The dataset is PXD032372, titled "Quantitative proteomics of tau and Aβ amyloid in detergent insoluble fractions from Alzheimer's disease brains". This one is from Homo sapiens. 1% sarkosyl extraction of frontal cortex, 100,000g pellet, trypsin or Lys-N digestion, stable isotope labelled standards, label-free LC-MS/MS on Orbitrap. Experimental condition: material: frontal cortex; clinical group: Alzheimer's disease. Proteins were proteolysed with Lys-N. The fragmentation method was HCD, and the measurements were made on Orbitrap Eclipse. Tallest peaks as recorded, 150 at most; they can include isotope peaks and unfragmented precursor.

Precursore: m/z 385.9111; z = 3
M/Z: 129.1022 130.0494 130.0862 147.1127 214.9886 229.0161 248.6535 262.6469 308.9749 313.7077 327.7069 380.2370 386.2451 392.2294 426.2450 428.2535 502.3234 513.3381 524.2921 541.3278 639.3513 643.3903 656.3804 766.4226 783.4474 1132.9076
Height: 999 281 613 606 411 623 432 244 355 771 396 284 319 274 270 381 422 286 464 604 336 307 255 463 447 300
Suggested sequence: KRQGALELIK
Match confidence: 90%
Close rivals: none close
Modifications: none; Elemental formula: C51H94N16O14; Calculated mass: 1154.7135 Da; Precursor mass error: -1.8 ppm; Intensity explained: 52%; Bond coverage: 4 of 9
Peaks accounted for:
- y1-18, 129.10
- y1-17, 130.09
- y1, 147.11
- b5, 541.33
- b5-17, 524.29
- b7-17, 766.42
- b7, 783.45
- y4, 502.32
- b6^2, 327.71
- p-17^3, 380.24
- b7^2, 392.23
- b5-17^2, 262.65